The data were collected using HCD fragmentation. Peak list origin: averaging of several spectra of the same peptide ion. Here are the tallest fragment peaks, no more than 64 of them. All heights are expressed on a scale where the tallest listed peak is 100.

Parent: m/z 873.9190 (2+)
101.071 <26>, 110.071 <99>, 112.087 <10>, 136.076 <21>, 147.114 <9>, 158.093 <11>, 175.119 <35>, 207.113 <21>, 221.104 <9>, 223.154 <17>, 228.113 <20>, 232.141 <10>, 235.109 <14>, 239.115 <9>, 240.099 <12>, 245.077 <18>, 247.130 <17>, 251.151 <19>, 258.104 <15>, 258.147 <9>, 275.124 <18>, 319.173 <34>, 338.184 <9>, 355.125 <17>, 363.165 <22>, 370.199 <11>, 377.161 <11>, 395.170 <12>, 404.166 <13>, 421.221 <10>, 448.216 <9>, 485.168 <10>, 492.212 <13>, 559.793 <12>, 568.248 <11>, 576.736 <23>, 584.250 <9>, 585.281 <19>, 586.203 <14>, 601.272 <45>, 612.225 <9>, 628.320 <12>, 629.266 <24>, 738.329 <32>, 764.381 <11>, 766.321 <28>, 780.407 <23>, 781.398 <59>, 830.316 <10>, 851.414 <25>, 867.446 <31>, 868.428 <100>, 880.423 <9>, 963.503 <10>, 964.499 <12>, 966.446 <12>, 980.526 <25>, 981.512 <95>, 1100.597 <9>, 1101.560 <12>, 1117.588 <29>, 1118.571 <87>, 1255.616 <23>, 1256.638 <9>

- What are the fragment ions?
  175.12 = y1 +R; 232.14 = y2 +G; 319.17 = y3 +S; 448.22 = y4 +Q[Deamidated]; 585.28 = y5 +H; 781.40 = y7 +PV; 868.43 = y8 +S; 981.51 = y9 +L; 1118.57 = y10 +H; 559.79 = y10²⁺; 628.32 = y11²⁺ +H; 235.11 = b2 +YA; 363.17 = b3 +Q; 492.21 = b4 +E; 629.27 = b5 +H; 766.32 = b6 +H; 966.45 = b8 +LS; 158.09 = y1-NH3; 568.25 = y5-NH3; 963.50 = y9-H2O; 207.11 = a2; 601.27 = a5; 738.33 = a6; 223.15 = internal-HL-CO; 240.10 = internal-QE-H2O; 247.13 = internal-HH-CO; 251.15 = internal-HL; 258.10 = internal-QE; 275.12 = internal-HH; 338.18 = internal-HLS; 377.16 = internal-QEH-H2O; 395.17 = internal-QEH; 404.17 = internal-EHH; 421.22 = internal-SPVH; 101.07 = Q immonium; 110.07 = H immonium; 112.09 = R-NH3 immonium; 136.08 = Y immonium; 964.50 = y9-H2O 13C

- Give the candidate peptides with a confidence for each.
    YAQEHHLSPVHQ[Deamidated]SGR: 0.99

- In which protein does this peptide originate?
  Xylose isomerase (xylA, P00944), residues 411 to 425.

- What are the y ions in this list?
  y1, y2, y3, y4, y5, y7, y8, y9, y10 and y11.

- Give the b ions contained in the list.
  b2, b3, b4, b5, b6 and b8.